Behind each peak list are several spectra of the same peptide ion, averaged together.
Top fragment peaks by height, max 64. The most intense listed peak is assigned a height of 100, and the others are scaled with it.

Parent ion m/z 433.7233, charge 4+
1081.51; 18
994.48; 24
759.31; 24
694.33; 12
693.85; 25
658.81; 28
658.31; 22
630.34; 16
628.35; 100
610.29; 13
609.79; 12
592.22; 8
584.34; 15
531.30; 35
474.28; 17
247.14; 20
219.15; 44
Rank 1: VFVAPHSHNDPGWIR (99%)
PTMs: none | Intensity explained: 77% | Order taken from the database: V1-F2, V3-A4, H8-D10, W13-R15
Peak assignments:
474.28	y3
531.30	y4
628.35	y5
994.48	y8
1081.51	y9
609.79	y10^2
658.31	y11^2
247.14	b2
219.15	a2
610.29	y10^2 M+1
658.81	y11^2 M+1

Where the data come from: Sample origin: Zea mays. Fragmentation used: CID.